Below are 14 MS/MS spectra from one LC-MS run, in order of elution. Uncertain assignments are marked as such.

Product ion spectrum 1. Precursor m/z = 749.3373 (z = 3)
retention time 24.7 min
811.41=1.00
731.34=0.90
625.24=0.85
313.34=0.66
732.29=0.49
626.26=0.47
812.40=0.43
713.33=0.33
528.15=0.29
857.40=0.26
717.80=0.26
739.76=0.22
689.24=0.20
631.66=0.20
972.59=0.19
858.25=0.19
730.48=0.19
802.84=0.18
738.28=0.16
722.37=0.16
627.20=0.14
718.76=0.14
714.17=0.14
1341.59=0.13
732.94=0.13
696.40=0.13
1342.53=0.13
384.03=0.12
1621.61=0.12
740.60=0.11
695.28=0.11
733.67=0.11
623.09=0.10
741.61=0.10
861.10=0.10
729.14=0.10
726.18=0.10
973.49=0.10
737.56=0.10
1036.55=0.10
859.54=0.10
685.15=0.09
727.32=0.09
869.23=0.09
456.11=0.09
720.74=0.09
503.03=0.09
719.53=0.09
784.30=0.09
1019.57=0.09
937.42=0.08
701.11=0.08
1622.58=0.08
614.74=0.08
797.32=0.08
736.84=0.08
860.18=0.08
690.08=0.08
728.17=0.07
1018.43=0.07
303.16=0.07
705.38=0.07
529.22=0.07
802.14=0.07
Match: KQAQAQEAYDEDDEPPGAQR (confidence 0.99)
Matched intensity: 45%
Peak assignments:
303.16: y2
313.34: y6^2+
456.11: b4
528.15: y5
529.22: y5 iso1
614.74: y11^2+
625.24: y6
631.66: b11^2+
689.24: b12^2+
696.40: y12^2+
731.34: y13^2+
784.30: b7
802.14: b14-H2O^2+
811.41: b14^2+
869.23: y8
972.59: b18^2+
1018.43: b9
1036.55: b19^2+
1621.61: b14
1622.58: b14 iso1

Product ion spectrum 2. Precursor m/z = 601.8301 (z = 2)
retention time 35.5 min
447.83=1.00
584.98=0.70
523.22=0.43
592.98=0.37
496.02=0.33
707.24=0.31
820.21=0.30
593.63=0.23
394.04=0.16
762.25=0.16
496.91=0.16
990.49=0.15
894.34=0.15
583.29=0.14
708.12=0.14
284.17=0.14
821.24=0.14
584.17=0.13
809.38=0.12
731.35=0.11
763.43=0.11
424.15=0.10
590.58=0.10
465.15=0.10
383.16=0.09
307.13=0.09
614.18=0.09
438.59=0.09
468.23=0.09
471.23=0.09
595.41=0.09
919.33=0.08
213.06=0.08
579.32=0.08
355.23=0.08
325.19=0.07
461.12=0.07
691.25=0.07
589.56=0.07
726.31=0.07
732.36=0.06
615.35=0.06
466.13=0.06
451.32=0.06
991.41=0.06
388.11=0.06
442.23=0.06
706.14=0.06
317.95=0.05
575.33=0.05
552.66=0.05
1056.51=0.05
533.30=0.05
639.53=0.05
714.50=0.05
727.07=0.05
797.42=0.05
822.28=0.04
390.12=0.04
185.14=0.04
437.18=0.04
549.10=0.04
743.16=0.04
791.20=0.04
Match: VLAVLNQASC(+57.02)K (confidence 0.99)
Matched intensity: 31%
Peak assignments:
185.14: a2
213.06: b2
284.17: b3
307.13: y2
355.23: a4
383.16: b4
394.04: y3
465.15: y4
468.23: a5
496.02: y9^2+ or b5
707.24: y6
708.12: y6 iso1
809.38: b8
820.21: y7
821.24: y7 iso1
919.33: y8
990.49: y9
991.41: y9 iso1
1056.51: b10

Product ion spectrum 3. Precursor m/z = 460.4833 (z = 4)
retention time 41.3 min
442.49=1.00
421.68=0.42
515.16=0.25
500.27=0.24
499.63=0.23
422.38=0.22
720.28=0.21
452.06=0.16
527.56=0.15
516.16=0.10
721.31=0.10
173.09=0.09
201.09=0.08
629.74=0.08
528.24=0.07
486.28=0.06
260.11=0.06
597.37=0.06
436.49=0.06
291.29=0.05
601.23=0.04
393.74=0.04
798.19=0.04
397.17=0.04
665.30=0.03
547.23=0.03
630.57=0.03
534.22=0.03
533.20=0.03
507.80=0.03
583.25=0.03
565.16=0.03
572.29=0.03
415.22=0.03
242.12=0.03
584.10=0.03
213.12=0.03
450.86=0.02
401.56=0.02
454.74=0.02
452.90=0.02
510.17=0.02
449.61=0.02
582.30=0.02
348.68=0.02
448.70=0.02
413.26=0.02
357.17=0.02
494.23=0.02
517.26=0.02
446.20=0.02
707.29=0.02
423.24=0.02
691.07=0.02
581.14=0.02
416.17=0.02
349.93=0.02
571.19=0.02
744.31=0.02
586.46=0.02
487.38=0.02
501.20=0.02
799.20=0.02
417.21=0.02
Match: RGWDVREDEDALHLK (confidence 0.99)
Matched intensity: 45%
Peak assignments:
201.09: b3^2+
242.12: y2-H2O
260.11: y2
397.17: y3
413.26: y7^2+
442.49: y11^3+
507.80: b8^2+
510.17: y4
515.16: b4
516.16: b4 iso1
527.56: b13^3+
572.29: b9^2+
629.74: b10^2+
665.30: b11^2+
720.28: y12^2+

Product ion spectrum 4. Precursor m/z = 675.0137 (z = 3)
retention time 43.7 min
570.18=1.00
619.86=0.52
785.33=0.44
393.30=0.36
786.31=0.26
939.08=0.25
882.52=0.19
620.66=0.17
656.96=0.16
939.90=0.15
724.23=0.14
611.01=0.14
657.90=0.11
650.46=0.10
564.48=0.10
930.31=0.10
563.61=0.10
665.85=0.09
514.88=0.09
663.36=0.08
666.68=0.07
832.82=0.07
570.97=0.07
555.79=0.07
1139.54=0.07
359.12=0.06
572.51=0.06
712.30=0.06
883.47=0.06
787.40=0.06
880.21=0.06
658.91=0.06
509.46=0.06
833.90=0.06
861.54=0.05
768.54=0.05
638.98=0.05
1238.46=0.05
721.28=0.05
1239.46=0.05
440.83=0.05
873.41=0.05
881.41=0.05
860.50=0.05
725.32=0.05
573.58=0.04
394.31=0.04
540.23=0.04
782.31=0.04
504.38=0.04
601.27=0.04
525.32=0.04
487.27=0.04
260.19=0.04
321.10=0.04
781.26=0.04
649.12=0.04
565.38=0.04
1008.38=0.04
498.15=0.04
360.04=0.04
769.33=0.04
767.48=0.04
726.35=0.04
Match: THAVMAIGVDDQPSNQVLK (confidence 0.99)
Matched intensity: 50%
Peak assignments:
260.19: y2
359.12: y3
393.30: y7^2+
440.83: b9^2+
487.27: y4
498.15: b10^2+
514.88: y9^2+
540.23: b5
555.79: b11^2+
563.61: y10-NH3^2+ or y10-H2O^2+
601.27: y5
611.01: b6 or b12-H2O^2+
619.86: b12^2+
650.46: y12^2+
724.23: b7
725.32: b7 iso1
781.26: b8
785.33: y7
786.31: y7 iso1
832.82: b16^2+
880.21: b9
882.52: b17^2+
930.31: b18-NH3^2+ or b18-H2O^2+
939.08: b18^2+
1238.46: b12
1239.46: b12 iso1

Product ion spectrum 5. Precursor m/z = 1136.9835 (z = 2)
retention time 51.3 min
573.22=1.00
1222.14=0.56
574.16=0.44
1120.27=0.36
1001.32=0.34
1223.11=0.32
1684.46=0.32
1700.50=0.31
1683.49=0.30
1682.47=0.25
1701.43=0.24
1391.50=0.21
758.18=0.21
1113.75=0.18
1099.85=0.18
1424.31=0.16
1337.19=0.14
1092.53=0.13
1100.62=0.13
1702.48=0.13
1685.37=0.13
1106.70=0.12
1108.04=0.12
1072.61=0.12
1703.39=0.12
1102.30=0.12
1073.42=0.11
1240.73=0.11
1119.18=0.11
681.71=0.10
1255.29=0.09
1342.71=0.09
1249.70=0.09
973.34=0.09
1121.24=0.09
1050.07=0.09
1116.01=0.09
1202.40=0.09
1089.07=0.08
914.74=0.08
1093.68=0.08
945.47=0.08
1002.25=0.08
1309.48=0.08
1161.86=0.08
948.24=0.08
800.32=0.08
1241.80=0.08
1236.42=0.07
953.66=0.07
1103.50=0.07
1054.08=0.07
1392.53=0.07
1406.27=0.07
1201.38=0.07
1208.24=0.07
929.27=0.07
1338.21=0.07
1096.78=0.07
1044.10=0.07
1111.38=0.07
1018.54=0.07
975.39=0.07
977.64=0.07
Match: EC(+57.02)QC(+57.02)FAM(+15.99)ESISNNIPSVDR (confidence 0.90)
Matched intensity: 39%
Peak assignments:
573.22: y5
574.16: y5 iso1
800.32: y7
1001.32: y9
1002.25: y9 iso1
1044.10: a8
1054.08: b8-H2O
1072.61: y18^2+
1201.38: y11
1255.29: b10-NH3
1682.47: b14-H2O
1683.49: b14-NH3
1684.46: b14-NH3 iso1
1700.50: b14
1701.43: b14 iso1

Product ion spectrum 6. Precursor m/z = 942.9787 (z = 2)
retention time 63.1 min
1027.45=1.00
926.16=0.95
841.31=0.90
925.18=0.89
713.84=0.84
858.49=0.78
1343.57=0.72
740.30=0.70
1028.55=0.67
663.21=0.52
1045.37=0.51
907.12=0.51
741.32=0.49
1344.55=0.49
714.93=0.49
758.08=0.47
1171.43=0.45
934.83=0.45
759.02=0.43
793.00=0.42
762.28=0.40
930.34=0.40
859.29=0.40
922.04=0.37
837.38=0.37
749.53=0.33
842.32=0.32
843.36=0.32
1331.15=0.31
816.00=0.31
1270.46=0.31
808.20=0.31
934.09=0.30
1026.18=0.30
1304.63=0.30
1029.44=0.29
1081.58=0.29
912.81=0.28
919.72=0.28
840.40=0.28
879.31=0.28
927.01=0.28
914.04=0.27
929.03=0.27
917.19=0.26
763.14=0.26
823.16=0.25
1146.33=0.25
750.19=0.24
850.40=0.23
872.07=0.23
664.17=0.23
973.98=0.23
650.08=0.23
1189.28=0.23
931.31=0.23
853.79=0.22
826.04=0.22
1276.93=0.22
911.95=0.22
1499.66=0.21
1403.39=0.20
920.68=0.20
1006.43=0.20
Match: EQEPQFVWTPTPLNAK (confidence 0.90)
Matched intensity: 25%
Peak assignments:
740.30: y7
840.40: b7-H2O
841.31: y8
842.32: y8 iso1
858.49: b7
934.09: p-H2O^2+
1027.45: y9
1028.55: y9 iso1
1343.57: b11
1344.55: b11 iso1

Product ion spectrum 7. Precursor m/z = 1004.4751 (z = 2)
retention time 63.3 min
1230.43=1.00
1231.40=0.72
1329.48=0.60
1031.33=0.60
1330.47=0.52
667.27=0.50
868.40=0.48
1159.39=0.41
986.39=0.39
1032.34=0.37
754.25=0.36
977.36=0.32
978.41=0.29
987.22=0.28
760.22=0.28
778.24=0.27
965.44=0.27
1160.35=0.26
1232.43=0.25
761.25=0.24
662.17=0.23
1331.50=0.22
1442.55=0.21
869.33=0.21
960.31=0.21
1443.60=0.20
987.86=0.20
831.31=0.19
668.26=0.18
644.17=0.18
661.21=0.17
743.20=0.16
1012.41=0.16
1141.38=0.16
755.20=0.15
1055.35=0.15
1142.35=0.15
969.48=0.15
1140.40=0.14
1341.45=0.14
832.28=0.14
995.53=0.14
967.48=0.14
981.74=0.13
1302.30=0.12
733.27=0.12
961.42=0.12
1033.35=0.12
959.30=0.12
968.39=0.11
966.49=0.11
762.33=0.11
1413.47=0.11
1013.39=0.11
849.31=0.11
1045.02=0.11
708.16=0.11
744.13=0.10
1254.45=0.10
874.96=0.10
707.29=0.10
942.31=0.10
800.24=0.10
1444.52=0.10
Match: GSGSNYIVAQYNSPFEFK (confidence 0.90)
Matched intensity: 64%
Peak assignments:
661.21: b7-H2O
662.17: b7-NH3
667.27: y5
668.26: y5 iso1
754.25: y6
755.20: y6 iso1
760.22: b8-H2O
778.24: b8
831.31: b9-H2O
849.31: b9
868.40: y7
869.33: y7 iso1
959.30: b10-H2O
960.31: b10-NH3
961.42: b10-NH3 iso1
977.36: b10
995.53: p-H2O^2+
1031.33: y8
1032.34: y8 iso1
1140.40: b11
1141.38: y9-H2O
1159.39: y9
1160.35: y9 iso1
1230.43: y10
1231.40: y10 iso1
1254.45: b12
1329.48: y11
1330.47: y11 iso1
1341.45: b13
1442.55: y12
1443.60: y12 iso1

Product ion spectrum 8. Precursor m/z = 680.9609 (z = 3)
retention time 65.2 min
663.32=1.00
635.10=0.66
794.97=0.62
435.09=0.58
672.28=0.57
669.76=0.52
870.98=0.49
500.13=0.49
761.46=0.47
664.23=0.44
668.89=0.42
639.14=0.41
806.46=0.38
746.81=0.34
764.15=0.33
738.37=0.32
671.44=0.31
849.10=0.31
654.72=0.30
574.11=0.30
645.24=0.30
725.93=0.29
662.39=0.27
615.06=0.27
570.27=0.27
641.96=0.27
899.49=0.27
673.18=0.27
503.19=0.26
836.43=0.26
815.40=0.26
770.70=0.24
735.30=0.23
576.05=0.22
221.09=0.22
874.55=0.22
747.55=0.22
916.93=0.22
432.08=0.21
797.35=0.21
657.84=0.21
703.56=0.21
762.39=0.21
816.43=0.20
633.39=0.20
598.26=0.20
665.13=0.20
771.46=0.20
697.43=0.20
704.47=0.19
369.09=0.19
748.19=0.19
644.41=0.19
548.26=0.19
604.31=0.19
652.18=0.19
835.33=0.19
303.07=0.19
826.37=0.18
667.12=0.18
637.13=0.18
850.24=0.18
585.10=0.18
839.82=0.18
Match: YYGGNEYIDMAESLC(+57.02)QK (confidence 0.90)
Matched intensity: 20%
Peak assignments:
435.09: y3
548.26: y4
635.10: y5
639.14: b11^2+
667.12: b6-NH3
703.56: b12^2+
738.37: b13-H2O^2+
764.15: y6
794.97: b14-H2O^2+
835.33: y7

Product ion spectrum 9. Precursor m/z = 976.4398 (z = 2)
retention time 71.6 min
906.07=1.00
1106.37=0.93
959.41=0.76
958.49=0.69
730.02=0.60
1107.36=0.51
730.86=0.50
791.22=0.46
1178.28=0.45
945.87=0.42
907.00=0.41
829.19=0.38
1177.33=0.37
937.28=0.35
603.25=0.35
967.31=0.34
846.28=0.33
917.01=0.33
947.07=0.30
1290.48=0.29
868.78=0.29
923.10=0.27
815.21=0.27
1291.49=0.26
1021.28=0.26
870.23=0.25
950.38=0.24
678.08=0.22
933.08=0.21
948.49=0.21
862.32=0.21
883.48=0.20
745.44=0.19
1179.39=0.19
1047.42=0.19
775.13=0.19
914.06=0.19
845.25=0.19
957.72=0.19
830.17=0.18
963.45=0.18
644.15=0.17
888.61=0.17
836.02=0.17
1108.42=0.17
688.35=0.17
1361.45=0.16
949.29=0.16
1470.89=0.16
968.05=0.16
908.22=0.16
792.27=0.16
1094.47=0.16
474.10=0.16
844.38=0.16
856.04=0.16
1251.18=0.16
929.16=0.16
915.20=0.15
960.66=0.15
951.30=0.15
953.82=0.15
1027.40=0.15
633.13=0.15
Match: SEMENALASLDGMELEGR (confidence 0.99)
Matched intensity: 38%
Peak assignments:
474.10: y4
603.25: y5
644.15: b6-H2O
775.13: b7
791.22: y7
792.27: y7 iso1
829.19: b8-NH3
830.17: b8-NH3 iso1
846.28: b8
906.07: y8
907.00: y8 iso1
933.08: y17^2+ or b9
967.31: p-H2O^2+
1106.37: y10
1107.36: y10 iso1
1177.33: y11
1290.48: y12
1291.49: y12 iso1
1361.45: y13

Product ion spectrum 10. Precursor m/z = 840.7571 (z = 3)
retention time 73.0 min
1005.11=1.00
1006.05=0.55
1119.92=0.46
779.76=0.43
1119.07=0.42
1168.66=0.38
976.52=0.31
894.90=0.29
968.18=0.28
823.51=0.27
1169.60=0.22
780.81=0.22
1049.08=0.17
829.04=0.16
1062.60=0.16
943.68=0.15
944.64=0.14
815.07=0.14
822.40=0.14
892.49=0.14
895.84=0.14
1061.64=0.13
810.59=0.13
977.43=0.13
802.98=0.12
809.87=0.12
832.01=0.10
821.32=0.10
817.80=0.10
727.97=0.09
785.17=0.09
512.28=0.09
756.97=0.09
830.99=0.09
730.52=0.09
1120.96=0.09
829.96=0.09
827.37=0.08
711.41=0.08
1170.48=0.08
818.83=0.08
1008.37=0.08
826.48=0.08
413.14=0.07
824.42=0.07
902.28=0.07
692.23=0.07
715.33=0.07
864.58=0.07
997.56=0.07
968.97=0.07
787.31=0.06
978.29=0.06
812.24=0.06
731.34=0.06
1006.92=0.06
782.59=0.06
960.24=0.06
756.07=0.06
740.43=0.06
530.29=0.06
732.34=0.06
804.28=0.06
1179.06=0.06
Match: ALVDLGYEVTTIQGALNNDDRDK (confidence 0.90)
Matched intensity: 33%
Peak assignments:
512.28: b5
730.52: y13^2+
779.76: y21^3+
894.90: y16^2+
976.52: y17^2+
1005.11: y18^2+
1061.64: b10 or y19^2+
1119.07: y20^2+
1168.66: y21^2+

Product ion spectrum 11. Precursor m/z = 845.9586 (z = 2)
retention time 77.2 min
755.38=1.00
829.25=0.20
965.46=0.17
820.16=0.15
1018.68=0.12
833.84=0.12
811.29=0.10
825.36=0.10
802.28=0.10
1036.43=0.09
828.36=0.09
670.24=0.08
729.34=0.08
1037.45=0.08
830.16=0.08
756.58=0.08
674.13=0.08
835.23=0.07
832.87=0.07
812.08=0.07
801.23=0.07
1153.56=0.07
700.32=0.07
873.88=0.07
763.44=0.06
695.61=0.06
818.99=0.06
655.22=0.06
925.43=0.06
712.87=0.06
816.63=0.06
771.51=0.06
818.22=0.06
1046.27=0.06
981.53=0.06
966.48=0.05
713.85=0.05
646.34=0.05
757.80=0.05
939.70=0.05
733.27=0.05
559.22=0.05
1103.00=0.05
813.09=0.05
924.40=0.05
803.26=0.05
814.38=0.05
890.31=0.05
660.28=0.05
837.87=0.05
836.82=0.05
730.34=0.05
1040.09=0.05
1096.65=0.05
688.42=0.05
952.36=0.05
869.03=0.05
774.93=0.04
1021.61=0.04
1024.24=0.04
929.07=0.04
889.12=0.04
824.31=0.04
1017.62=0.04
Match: NEGVAAIFSGVSATVLR (confidence 0.90)
Matched intensity: 6%
Peak assignments:
559.22: y5
655.22: b7
802.28: y8 or b8
1036.43: y10

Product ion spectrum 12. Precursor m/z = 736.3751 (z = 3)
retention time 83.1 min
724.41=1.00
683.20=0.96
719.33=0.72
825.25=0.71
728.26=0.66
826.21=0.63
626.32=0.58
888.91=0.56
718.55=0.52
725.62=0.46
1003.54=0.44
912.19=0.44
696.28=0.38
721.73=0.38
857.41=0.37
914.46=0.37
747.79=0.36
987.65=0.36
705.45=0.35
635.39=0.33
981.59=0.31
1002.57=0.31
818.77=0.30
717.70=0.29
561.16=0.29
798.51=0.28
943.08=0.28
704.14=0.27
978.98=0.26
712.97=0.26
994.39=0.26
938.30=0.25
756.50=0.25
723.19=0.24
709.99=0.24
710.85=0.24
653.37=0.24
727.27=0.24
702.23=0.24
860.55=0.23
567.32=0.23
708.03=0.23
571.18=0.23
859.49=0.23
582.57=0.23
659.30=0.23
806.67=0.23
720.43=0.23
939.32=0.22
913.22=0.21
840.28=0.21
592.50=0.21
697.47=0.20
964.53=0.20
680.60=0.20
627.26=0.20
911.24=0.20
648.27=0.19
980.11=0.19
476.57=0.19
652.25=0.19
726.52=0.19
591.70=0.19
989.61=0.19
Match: LDTQLGGLLAEASLEEDFTGK (confidence 0.90)
Matched intensity: 18%
Peak assignments:
567.32: y5
571.18: b5
635.39: b13^2+
696.28: y6
697.47: y6 iso1
705.45: y13^2+
756.50: b15^2+
798.51: b8
818.77: y16^2+
825.25: y7
938.30: y8
1002.57: b19^2+

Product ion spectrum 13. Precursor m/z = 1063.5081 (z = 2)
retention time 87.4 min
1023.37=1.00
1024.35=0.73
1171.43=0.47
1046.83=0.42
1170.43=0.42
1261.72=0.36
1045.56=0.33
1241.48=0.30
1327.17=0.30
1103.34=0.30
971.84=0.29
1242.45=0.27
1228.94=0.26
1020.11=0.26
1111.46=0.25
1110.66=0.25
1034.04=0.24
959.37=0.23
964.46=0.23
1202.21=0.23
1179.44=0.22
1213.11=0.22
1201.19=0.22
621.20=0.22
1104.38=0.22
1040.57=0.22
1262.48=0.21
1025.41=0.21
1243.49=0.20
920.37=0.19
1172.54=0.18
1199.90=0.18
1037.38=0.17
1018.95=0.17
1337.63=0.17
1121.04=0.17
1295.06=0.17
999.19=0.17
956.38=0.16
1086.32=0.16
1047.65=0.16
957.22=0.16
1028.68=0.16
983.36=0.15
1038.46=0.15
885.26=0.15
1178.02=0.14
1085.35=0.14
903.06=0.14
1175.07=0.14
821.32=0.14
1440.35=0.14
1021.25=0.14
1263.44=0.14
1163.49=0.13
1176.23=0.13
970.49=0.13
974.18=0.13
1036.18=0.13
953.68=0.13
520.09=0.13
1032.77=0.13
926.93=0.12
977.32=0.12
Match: VMFSTDGFAFPEAFYIGAR (confidence 0.60)
Peak assignments:
621.20: y11^2+
885.26: b8
956.38: b9
1023.37: y9
1024.35: y9 iso1
1085.35: b10-H2O
1103.34: b10
1104.38: b10 iso1
1170.43: y10
1241.48: y11
1242.45: y11 iso1

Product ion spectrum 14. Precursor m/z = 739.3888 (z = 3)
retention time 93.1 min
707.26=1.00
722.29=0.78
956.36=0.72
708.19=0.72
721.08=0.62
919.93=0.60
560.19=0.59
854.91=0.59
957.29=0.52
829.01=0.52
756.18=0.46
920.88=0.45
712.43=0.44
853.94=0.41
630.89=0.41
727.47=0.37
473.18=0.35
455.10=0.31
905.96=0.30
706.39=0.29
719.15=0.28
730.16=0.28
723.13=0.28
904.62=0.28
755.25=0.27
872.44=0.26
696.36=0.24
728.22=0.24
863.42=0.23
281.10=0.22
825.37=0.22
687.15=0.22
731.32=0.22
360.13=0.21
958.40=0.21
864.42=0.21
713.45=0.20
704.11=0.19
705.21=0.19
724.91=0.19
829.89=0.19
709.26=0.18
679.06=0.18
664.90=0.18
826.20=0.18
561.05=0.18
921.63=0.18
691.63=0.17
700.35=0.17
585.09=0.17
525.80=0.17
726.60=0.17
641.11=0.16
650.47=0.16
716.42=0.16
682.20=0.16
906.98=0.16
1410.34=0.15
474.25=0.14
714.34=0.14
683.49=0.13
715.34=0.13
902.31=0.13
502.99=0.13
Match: (-17.03)-QLDKPFLMPIEDVFSIQGR (confidence 0.99)
Matched intensity: 38%
Peak assignments:
360.13: y3
455.10: y4-H2O
473.18: y4
474.25: y4 iso1
525.80: y9^2+
560.19: y5
561.05: y5 iso1
630.89: y11^2+
664.90: y17^3+
696.36: y12^2+
707.26: y6
755.25: b13^2+
825.37: b7
829.01: b14^2+
863.42: b15-H2O^2+
872.44: b15^2+
919.93: b16-H2O^2+
956.36: b8
957.29: b8 iso1

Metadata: Enzyme: trypsin. Acquired with CID fragmentation. The fragment scans are low resolution (about ±0.5 m/z).